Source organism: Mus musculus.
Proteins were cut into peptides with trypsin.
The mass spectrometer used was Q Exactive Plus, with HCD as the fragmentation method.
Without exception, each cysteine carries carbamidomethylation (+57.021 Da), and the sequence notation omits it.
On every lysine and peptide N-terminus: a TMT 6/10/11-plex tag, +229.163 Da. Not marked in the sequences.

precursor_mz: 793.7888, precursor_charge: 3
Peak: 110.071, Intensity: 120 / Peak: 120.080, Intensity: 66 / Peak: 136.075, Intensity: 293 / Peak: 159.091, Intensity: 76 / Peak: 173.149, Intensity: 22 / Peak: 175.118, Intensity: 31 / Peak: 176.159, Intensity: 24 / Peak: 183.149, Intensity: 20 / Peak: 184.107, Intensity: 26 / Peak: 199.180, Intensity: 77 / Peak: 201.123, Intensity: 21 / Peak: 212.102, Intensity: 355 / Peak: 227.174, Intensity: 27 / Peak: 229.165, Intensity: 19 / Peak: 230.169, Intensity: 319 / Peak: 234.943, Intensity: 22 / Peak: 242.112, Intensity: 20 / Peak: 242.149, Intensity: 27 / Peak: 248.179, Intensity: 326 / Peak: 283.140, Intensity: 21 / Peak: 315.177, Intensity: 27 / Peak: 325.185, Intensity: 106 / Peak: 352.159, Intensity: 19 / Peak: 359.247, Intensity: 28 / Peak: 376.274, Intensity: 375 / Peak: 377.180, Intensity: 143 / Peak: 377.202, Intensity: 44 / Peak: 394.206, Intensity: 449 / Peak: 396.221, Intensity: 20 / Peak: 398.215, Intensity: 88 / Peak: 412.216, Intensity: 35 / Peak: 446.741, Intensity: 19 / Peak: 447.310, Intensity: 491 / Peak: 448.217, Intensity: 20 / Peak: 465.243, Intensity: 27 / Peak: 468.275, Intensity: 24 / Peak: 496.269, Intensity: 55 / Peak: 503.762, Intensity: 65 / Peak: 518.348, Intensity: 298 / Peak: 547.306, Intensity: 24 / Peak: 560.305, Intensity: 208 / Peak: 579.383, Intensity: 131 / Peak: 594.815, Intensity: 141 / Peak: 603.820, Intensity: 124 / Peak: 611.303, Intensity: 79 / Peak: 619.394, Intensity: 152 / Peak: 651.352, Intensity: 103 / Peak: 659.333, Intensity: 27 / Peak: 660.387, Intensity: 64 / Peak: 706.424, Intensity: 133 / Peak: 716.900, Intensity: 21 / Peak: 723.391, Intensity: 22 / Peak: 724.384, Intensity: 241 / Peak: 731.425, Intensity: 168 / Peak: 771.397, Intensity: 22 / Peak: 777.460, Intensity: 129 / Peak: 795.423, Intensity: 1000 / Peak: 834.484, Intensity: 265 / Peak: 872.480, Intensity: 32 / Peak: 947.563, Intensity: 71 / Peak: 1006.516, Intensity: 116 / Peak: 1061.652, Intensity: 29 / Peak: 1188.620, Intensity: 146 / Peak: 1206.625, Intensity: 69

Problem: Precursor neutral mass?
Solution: The value is 2378.345 Da, the product of (m/z − 1.00728) and 3.

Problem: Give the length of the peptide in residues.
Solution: Length: 19 residues.

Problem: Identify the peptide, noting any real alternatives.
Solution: {"M[+15.9949]SFIAPNLSIIIGASTAAK": "very high"}

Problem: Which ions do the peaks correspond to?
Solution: y1 at 376.274 | y2 at 447.310 | y3 at 518.348 | y4 at 619.394 | y5 at 706.424 | y6 at 777.460 | y7 at 834.484 | y8 at 947.563 | b1 at 377.202 | b3 at 611.303 | b4 at 724.384 | b5 at 795.423 | b7 at 1006.516 | b9 at 1206.625 | y1-NH3 at 359.247 | b3-CH4SO at 547.306 | b4-CH4SO at 660.387 | b5-CH4SO at 731.425 | b9-H2O at 1188.620 | internal PN-CO at 184.107 | internal II-CO at 199.180 | internal LS at 201.123 | internal PN at 212.102 | internal II at 227.174 | internal IGA at 242.149 | internal APN at 283.140 | internal PNL at 325.185 | internal IAPN at 396.221 | internal PNLS at 412.216 | immonium F at 120.080 | whole tag at 230.169

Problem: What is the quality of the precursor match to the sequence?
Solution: The mass error is -8.5 ppm, as the calculated m/z is 793.7956.

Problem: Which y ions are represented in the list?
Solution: y1, y2, y3, y4, y5, y6, y7 and y8.

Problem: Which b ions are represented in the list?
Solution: b1, b3, b4, b5, b7 and b9.